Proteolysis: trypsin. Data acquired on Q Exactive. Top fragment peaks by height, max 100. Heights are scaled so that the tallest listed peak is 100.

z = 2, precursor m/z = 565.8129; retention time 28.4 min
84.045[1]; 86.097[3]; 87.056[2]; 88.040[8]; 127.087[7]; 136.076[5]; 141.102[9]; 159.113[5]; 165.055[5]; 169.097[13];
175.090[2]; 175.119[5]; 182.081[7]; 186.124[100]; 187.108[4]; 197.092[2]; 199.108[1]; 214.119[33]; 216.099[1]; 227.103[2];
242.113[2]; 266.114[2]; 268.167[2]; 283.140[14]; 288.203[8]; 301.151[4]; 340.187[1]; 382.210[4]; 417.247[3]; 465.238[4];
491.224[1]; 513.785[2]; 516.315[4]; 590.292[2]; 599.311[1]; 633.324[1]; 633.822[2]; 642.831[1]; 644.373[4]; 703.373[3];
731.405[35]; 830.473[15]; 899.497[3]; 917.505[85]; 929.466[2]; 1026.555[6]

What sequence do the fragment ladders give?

For precursor m/z 565.8129 and charge 2+: neutral mass 1129.611 Da.

y series, C-terminal residue first, counted from water plus a proton (19.018):
y1 175.119: +156.101 = R
y2 288.203: +113.084 = L/I
y3 417.247: +129.044 = E
y4 516.315: +99.068 = V
y5 644.373: +128.058 = Q
y6 731.405: +87.032 = S
y7 830.473: +99.068 = V
y8 917.505: +87.032 = S
From the last y ion up to MH+: 213.11 = a gap that may be G + R, or N + V (this step gives no order)

Take a proton (1.007) as the start and read the b series from the N-terminus:
b2 214.119: +213.112 = a gap that may be G + R, or N + V (this step gives no order)
b3 301.151: +87.032 = S

Sequence with mass gaps: [gap 213.112]SVSQVELR. Mass does not tell L from I, so L stands for either.

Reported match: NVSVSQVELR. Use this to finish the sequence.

213.112 = NV (calculated 213.111)
Calculated mass 1129.609 Da; observed 1129.611 Da.

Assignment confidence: firm
Explained peaks: 175.119 -> y1+; 288.203 -> y2+; 417.247 -> y3+; 516.315 -> y4+; 644.373 -> y5+; 731.405 -> y6+; 830.473 -> y7+; 917.505 -> y8+; 214.119 -> b2+; 301.151 -> b3+; 899.497 -> y8-H2O+; 197.092 -> b2-NH3+; 283.140 -> b3-H2O+; 382.210 -> b4-H2O+; 87.056 -> a1+; 186.124 -> a2+; 159.113 -> int. VS-CO; 169.097 -> int. VS-H2O; 187.108 -> int. VS; 216.099 -> int. SQ; 84.045 -> immonium E-H2O; 86.097 -> immonium L/I